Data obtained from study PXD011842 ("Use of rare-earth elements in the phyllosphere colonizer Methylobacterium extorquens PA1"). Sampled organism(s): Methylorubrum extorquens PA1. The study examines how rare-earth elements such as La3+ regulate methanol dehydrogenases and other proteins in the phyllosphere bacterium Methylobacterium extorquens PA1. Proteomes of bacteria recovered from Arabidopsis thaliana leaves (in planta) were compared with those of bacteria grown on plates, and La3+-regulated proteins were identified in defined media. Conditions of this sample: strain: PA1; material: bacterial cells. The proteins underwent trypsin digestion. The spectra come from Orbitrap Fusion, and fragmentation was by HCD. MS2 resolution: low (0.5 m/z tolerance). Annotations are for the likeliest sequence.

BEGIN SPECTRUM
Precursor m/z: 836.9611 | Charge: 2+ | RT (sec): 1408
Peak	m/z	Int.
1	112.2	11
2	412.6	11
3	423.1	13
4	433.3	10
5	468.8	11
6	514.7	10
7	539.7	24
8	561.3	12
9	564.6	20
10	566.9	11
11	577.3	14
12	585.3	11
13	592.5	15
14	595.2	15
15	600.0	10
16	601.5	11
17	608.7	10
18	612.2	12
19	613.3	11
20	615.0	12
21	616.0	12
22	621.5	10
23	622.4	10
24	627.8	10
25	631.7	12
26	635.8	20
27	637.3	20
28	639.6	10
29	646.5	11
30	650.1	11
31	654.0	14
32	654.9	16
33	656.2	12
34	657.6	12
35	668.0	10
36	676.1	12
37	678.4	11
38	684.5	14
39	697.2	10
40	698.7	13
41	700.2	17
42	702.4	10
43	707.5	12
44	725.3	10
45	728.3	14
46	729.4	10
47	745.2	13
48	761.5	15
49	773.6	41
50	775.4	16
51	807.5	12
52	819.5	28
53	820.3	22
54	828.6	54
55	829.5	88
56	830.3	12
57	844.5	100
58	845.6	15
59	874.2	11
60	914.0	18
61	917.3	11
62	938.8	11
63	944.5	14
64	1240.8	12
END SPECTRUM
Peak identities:
- b(7), 844.5
- y(8), 829.5
- b(7) isotope, 845.6
- y(9), 944.5
- y(8) isotope, 830.3
- y(12), 1240.8
- b(5), 601.5
- b(3), 433.3
Likeliest peptide: IYRPAKDPTQSGLAR
Match confidence: near certain, 98%
Formula: C73H121N23O22 | Monoisotopic mass: 1671.9057 Da | Error: +1.2 ppm | Backbone bonds with an ion: 4 of 14 | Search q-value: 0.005 | Protein: ETC complex I subunit (BK022_03090, A0A1S1P4B8) | Protein positions: 6-20 | Species: Methylorubrum extorquens | Measured neutral mass: 1671.908 Da | Residues the ladder does not order: I1-R3, P4-A5, P8-R15